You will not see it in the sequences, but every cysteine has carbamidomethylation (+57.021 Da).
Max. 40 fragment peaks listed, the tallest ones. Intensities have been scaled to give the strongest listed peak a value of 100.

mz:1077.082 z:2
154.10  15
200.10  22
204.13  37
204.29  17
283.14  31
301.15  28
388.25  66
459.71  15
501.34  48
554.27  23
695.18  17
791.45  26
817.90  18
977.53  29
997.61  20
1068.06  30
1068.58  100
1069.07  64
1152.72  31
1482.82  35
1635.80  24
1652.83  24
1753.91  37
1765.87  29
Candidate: QATVGDVNTDRPGLLDLK(prop)GK
Probability correct: 40%
Alternative assignments: -
Peak labels: 204.13 = y2 | 388.25 = y3 | 501.34 = y4 | 1482.82 = y13 | 791.45 = y14^2 | 977.53 = y18^2 | 200.10 = b2 | 301.15 = b3 | 283.14 = b3-18 | 1635.80 = b16-17

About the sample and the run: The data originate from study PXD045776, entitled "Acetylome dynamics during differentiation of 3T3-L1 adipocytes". Sample: Mus musculus. Recorded for this sample: strain: 3T3-L1; material: differentiating adipocyte cells; extract: acetyl-lysine peptide immunoaffinity enrichment. Proteolysis: trypsin. Instrument: Q Exactive HF.